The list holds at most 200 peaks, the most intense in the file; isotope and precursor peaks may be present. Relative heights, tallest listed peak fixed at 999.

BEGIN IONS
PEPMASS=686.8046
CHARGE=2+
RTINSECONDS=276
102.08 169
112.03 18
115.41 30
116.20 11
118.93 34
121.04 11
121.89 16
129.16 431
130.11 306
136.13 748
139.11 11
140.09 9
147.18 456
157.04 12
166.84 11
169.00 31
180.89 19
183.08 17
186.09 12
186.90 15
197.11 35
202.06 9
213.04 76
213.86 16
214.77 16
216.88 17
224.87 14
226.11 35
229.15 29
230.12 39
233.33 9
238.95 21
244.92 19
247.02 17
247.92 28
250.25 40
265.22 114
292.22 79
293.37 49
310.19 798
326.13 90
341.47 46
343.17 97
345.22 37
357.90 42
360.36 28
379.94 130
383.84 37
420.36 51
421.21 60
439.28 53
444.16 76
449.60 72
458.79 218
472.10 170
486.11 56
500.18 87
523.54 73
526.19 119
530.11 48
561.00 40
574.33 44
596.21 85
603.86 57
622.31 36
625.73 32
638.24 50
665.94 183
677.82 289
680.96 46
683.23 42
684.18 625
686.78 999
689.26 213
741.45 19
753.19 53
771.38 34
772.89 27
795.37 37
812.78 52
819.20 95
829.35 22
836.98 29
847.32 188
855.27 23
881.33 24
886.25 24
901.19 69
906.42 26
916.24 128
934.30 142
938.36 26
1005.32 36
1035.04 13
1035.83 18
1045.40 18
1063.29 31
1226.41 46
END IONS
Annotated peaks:
147.18 y1
310.19 y2
439.28 y3
526.19 y4
689.26 y5
345.22 y5^2+
622.31 y10^2+
343.17 b3
472.10 b4
684.18 b6
847.32 b7
934.30 b8
1063.29 b9
1226.41 b10
129.16 y1-H2O
292.22 y2-H2O
421.21 y3-H2O
169.00 b2-H2O
326.13 b3-NH3
829.35 b7-H2O
916.24 b8-H2O
458.79 b8-H2O^2+
1045.40 b9-H2O
102.08 a1
444.16 a4
677.82 parent-H2O^2+
136.13 Imm-Y
Interpretation: EGREPDYSEYK
Certainty: very strong, 99%
Elemental formula: C59H85N15O23 | Calculated mass: 1371.5943 Da | Error: +0.3 ppm | Explained intensity: 58% | Bond coverage: 8 of 10 | Measured neutral mass: 1371.595 Da

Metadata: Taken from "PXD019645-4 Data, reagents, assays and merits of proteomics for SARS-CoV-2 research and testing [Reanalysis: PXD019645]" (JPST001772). Protease for the digest: trypsin. Measured on Orbitrap Fusion Lumos. Low-resolution MS/MS; allow 0.5 m/z on fragment masses.